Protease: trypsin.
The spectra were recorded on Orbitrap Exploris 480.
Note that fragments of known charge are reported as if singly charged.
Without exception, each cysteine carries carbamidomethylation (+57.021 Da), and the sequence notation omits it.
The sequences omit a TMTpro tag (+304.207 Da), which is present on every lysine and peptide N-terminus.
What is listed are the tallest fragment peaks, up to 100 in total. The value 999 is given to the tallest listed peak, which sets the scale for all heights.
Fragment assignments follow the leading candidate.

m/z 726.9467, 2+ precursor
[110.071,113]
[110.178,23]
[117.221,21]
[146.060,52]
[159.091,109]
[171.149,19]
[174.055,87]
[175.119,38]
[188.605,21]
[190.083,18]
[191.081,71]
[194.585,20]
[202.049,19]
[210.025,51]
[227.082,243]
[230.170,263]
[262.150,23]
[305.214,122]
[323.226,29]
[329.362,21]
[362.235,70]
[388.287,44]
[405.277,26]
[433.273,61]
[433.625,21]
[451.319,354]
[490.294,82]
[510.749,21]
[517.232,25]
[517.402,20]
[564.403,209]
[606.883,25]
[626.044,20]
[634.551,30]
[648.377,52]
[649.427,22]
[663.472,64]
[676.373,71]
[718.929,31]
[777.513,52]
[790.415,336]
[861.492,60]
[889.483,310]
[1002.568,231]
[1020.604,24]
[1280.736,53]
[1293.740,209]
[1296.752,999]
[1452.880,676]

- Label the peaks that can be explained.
  451.319: y1 +K | 564.403: y2 +I | 663.472: y3 +V | 777.513: y4 +N | 362.235: b1 +G | 433.273: b2 +A | 490.294: b3 +G | 676.373: b4 +W | 790.415: b5 +N | 889.483: b6 +V | 1002.568: b7 +I | 405.277: a2 | 648.377: a4 | 861.492: a6 | 1452.880: prec | 159.091: Imm-W | 305.214: tag ion

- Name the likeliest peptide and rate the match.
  {"GAGWNVIK": "confident"}

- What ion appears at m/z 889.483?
  The ion observed at m/z 889.483 is b6. It represents the first 6 residues (GAGWNV), charge 1+.

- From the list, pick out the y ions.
  y1, y2, y3 and y4.

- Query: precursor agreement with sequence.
  Against the calculated m/z of 726.9446, the error is +2.9 ppm.